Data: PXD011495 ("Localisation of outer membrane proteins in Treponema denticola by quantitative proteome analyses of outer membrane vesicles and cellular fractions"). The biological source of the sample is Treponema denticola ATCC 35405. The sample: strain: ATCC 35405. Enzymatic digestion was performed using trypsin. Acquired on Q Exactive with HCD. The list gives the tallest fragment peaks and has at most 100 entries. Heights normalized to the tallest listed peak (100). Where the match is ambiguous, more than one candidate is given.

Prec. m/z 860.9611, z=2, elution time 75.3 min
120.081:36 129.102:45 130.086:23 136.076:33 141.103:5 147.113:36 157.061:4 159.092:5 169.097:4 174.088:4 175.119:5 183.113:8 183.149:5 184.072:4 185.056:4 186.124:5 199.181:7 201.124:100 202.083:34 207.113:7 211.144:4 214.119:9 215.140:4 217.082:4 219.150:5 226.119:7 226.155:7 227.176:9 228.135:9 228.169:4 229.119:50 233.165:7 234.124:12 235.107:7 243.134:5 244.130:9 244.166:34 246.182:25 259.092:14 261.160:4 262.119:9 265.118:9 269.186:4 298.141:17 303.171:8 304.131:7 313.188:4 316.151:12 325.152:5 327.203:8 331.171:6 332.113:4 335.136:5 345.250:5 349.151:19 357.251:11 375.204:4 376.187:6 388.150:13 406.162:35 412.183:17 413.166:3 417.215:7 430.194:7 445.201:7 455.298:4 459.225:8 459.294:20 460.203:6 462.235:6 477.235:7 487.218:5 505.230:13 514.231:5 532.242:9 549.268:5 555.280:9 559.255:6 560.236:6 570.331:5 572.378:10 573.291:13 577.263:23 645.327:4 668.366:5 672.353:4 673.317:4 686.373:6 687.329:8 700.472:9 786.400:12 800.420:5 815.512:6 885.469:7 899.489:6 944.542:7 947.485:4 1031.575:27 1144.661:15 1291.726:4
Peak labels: 147.113 -> y(1), 246.182 -> y(2), 345.250 -> y(3), 459.294 -> y(4), 572.378 -> y(5), 700.472 -> y(6), 944.542 -> y(8), 1031.575 -> y(9), 1144.661 -> y(10), 1291.726 -> y(11), 229.119 -> b(2), 316.151 -> b(3), 430.194 -> b(4), 577.263 -> b(5), 129.102 -> y(1)-H2O, 130.086 -> y(1)-NH3, 228.169 -> y(2)-H2O, 298.141 -> b(3)-H2O, 412.183 -> b(4)-H2O, 413.166 -> b(4)-NH3, 559.255 -> b(5)-H2O, 560.236 -> b(5)-NH3, 673.317 -> b(6)-NH3, 201.124 -> a(2), 549.268 -> a(5), 174.088 -> SN-CO internal, 184.072 -> SN-H2O internal, 186.124 -> NV-CO internal, 202.083 -> SN internal, 214.119 -> NV internal, 217.082 -> SE internal, 228.135 -> IN internal, 233.165 -> FL-CO internal, 234.124 -> NF-CO internal, 244.130 -> DK internal, 261.160 -> FL internal, 262.119 -> NF internal, 313.188 -> NVV internal, 327.203 -> INV internal, 349.151 -> SNF internal, 375.204 -> NFL internal, 455.298 -> KINV internal, 460.203 -> SEDK internal, 462.235 -> LSNF internal, 477.235 -> FLSE internal, 120.081 -> imm. F
Proposed sequence: DLSNFLSEDKINVVK
Reliability: 99%
Not ruled out: -
Modifications: none | Intensity explained: 61% | Bonds covered: 12 of 14 | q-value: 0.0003 | Protein: Lipoprotein, putative (TDE_0939, Q73P60) | Precursor neutral mass: 1719.908 Da